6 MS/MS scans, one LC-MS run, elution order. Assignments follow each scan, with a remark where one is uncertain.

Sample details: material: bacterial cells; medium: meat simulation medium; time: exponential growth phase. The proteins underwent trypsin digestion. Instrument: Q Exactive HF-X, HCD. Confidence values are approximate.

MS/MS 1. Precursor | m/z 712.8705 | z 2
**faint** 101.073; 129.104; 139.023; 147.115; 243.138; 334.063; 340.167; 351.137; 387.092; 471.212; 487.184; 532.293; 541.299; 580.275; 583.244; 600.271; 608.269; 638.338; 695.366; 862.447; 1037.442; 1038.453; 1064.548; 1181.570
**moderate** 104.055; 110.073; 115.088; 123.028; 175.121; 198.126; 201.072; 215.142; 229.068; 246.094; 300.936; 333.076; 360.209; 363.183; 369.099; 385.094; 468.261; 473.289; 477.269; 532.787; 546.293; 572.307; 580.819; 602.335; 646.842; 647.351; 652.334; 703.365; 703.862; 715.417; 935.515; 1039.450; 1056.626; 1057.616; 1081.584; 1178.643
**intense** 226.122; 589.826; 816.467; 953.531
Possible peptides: {"MNPQHTIEIGQR selected as M+1": "high, 99%"}
Monoisotopic mass: 1422.7038 Da
Labelled peaks: 101.07 = immonium Q, 104.06 = immonium M, 110.07 = immonium H, 175.12 = y1, 198.13 = PQ-CO internal, 215.14 = TI internal, 226.12 = PQ internal, 229.07 = b2-NH3, 243.14 = IE internal, 246.09 = b2, 340.17 = NPQ internal, 363.18 = PQH internal, 468.26 = y8-H2O++, 471.21 = b4, 473.29 = y4, 477.27 = y8++, 532.29 = y9-H2O++, 532.79 = y9-NH3++, 541.30 = y9++, 580.28 = a5, 580.82 = y10-H2O++, 589.83 = y10++, 602.34 = y5, 608.27 = b5, 638.34 = y11-NH3++, 646.84 = y11++, 703.37 = parent-H2O++, 703.86 = parent-NH3++, 715.42 = y6, 816.47 = y7, 935.52 = y8-H2O, 953.53 = y8, 1081.58 = y9, 1178.64 = y10

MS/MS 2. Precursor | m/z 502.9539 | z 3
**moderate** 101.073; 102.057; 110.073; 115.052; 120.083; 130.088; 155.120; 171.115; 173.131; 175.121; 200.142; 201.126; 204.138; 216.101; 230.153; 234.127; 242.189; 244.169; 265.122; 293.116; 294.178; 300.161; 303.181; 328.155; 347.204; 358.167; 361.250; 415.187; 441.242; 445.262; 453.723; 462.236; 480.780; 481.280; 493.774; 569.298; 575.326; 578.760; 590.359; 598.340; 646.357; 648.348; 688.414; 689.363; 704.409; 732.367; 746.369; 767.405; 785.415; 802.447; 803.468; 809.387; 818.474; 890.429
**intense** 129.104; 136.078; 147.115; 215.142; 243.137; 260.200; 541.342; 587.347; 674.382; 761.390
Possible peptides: {"KIVEAYQSPETIK selected as M+1": "high, 99%"}
Monoisotopic mass: 1504.8137 Da
Labelled peaks: 101.07 = immonium Q, 102.06 = immonium E, 129.10 = y1-H2O, 130.09 = y1-NH3, 136.08 = immonium Y, 147.12 = y1, 242.19 = b2, 260.20 = y2, 294.18 = y5++, 300.16 = VEA internal, 328.16 = PET internal, 361.25 = y3, 415.19 = SPET internal, 441.24 = PETI internal, 541.34 = b5, 587.35 = y5, 674.38 = y6, 704.41 = b6, 785.42 = y7-NH3, 802.45 = y7

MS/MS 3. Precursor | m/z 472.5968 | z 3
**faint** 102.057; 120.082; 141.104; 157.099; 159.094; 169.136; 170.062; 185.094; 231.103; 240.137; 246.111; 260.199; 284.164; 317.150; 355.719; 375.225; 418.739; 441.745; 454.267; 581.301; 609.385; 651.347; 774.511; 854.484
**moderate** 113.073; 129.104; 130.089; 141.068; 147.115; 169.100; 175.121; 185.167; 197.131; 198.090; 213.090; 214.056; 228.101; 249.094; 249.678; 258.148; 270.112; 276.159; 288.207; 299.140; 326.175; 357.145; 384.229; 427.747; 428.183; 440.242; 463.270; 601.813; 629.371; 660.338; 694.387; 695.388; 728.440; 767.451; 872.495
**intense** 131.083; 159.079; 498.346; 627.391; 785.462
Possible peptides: {"LVQDEIRGDEIK selected as M+1": "medium, 65%", "other": "very low, 35%"}
Labelled peaks: 102.06 = immonium E, 129.10 = y1-H2O, 130.09 = y1-NH3, 147.12 = y1, 185.17 = a2, 260.20 = y2, 418.74 = b7-H2O++, 427.75 = b7++, 601.81 = y10++, 651.35 = y11++, 854.48 = b7

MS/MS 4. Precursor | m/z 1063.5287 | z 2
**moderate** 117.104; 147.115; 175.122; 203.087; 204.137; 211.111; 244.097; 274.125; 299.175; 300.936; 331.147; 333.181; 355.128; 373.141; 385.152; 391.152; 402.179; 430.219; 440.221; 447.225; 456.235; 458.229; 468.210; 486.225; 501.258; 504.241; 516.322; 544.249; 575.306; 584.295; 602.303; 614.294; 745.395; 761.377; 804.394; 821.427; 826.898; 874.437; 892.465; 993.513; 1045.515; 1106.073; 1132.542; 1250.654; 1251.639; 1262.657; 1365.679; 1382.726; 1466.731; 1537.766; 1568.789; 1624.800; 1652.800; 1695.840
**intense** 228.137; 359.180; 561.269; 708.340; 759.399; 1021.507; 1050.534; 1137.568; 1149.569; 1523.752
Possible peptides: {"VQMAATGTDISGTALFNNEGK selected as M+1": "high, 99%"}
Monoisotopic mass: 2124.0157 Da
Labelled peaks: 147.12 = y1, 203.09 = MA internal, 204.14 = y2, 211.11 = b2-NH3, 228.14 = b2, 244.10 = NE internal, 274.13 = MAA internal, 331.15 = QMA internal, 333.18 = y3, 359.18 = b3, 430.22 = b4, 447.23 = y4, 501.26 = b5, 561.27 = y5, 584.30 = b6-H2O, 602.30 = b6, 708.34 = y6, 804.39 = y7-NH3, 821.43 = y7, 892.47 = y8, 993.51 = y9, 1050.53 = y10, 1132.54 = b12, 1137.57 = y11, 1250.65 = y12, 1365.68 = y13, 1466.73 = y14, 1523.75 = y15, 1624.80 = y16, 1695.84 = y17

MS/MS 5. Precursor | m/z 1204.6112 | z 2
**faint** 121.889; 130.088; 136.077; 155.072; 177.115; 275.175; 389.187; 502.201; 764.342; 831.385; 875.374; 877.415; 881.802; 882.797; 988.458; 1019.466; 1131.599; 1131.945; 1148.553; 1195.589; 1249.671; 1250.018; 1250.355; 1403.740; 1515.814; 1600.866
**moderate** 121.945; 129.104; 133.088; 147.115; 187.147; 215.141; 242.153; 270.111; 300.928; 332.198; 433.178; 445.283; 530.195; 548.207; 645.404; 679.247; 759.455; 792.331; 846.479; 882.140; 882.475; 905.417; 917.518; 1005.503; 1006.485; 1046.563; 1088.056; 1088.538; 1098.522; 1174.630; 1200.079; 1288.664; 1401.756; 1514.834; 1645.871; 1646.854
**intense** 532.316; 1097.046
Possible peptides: {"TLPN[Deamidated]GYDMILNQEASNISLGQK selected as M+1": "fairly high, 90%"}
Monoisotopic mass: 2406.1737 Da
Labelled peaks: 129.10 = y1-H2O, 130.09 = y1-NH3, 136.08 = immonium Y, 147.12 = y1, 187.15 = a2, 215.14 = b2, 270.11 = PN[Deamidated]G internal, 275.18 = y2, 332.20 = y3, 433.18 = PN[Deamidated]GY internal, 445.28 = y4, 532.32 = y5, 548.21 = PN[Deamidated]GYD internal, 645.40 = y6, 679.25 = PN[Deamidated]GYDM internal, 759.46 = y7, 846.48 = y8, 875.37 = b8-H2O, 917.52 = y9, 988.46 = b9-H2O, 1046.56 = y10, 1088.54 = y20-NH3++, 1097.05 = y20++, 1174.63 = y11, 1195.59 = parent-NH3++, 1288.66 = y12, 1401.76 = y13, 1514.83 = y14, 1645.87 = y15

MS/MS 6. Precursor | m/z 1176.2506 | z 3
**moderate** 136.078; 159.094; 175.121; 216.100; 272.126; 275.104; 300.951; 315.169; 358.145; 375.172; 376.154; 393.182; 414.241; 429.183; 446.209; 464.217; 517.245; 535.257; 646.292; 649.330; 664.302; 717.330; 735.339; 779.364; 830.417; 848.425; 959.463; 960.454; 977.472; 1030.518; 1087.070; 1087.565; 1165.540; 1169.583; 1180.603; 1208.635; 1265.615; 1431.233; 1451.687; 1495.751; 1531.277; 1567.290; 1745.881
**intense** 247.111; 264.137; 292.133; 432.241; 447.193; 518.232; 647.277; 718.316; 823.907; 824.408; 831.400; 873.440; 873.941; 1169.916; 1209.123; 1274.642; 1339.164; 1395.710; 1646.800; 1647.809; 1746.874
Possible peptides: {"QYTAAEALEMGWIN[Deamidated]TVVPVADVEKETMDWAR selected as M+2": "fairly high, 90%"}
Monoisotopic mass: 3523.6640 Da
Labelled peaks: 136.08 = immonium Y, 159.09 = immonium W, 175.12 = y1, 264.14 = a2, 272.13 = AAE internal, 275.10 = b2-NH3, 292.13 = b2, 375.17 = b3-H2O, 376.15 = b3-NH3, 393.18 = b3, 432.24 = y3, 446.21 = b4-H2O, 447.19 = b4-NH3, 464.22 = b4, 517.25 = b5-H2O, 518.23 = b5-NH3, 535.26 = b5, 646.29 = b6-H2O, 647.28 = b6-NH3, 664.30 = b6, 717.33 = b7-H2O, 718.32 = b7-NH3, 735.34 = b7, 779.36 = y6, 823.91 = y14++, 824.41 = y14++ iso1, 830.42 = b8-H2O, 831.40 = b8-NH3, 848.43 = b8, 873.44 = y15++, 873.94 = y15++ iso1, 959.46 = b9-H2O, 977.47 = b9, 1087.57 = y19++, 1165.54 = b11, 1169.58 = parent-H2O+++, 1169.92 = parent-H2O+++ iso1, 1180.60 = y20++, 1265.62 = y22-H2O++, 1274.64 = y22++, 1339.16 = y23++, 1495.75 = y26++, 1646.80 = y14, 1647.81 = y14 iso1, 1745.88 = y15, 1746.87 = y15 iso1